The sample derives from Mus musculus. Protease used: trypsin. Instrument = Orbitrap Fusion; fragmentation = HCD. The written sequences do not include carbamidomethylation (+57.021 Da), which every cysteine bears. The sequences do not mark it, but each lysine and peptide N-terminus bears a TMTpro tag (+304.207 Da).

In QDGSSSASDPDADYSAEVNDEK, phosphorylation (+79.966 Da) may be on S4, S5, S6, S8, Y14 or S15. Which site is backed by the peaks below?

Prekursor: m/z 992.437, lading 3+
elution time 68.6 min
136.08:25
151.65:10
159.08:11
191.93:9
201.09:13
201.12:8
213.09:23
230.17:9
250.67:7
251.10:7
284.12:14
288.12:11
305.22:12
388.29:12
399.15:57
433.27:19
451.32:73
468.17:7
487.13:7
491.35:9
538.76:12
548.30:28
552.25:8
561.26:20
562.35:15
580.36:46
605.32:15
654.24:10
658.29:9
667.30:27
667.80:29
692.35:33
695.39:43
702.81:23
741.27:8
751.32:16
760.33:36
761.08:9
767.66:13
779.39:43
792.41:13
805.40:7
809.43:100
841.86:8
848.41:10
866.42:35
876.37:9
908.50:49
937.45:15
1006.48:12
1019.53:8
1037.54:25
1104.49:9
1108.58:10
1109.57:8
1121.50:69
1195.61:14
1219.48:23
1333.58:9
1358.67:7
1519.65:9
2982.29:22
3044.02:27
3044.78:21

The peptide is QDGSSSAS[Phospho]DPDADYSAEVNDEK, with the modification on S8. Supporting ion data: b_6 at 866.42 and b_7 at 937.45. Fit: S8, not S6. ion(s): b_5 at 779.39, b_6 at 866.42 and b_7 at 937.45 | fits: S8 | does not fit: S5. The assignment to S8 agrees with b_4 at 692.35, b_5 at 779.39 and b_6 at 866.42, while the assignment to S4 does not.

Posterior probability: 99%
Peak annotations: 136.08 is immonium Y, 159.08 is int SA, 201.09 is int AE, 213.09 is int DP, 251.10 is int YS, 284.12 is int PDA, 288.12 is int SAE, 305.22 is tag ion, 399.15 is int DPDA, 433.27 is b_1, 451.32 is y_1, 548.30 is b_2, 562.35 is y_2-H2O, 580.36 is y_2, 605.32 is b_3, 692.35 is b_4, 695.39 is y_3, 779.39 is b_5, 792.41 is y_4-NH3, 809.43 is y_4, 848.41 is b_6-H2O, 866.42 is b_6, 908.50 is y_5, 937.45 is b_7, 1006.48 is b_8-H3PO4, 1019.53 is y_6-H2O, 1037.54 is y_6, 1108.58 is y_7, 1121.50 is b_9-H3PO4, 1195.61 is y_8, 1219.48 is b_9, 1333.58 is b_11-H3PO4, 1358.67 is y_9, 1519.65 is b_13-H3PO4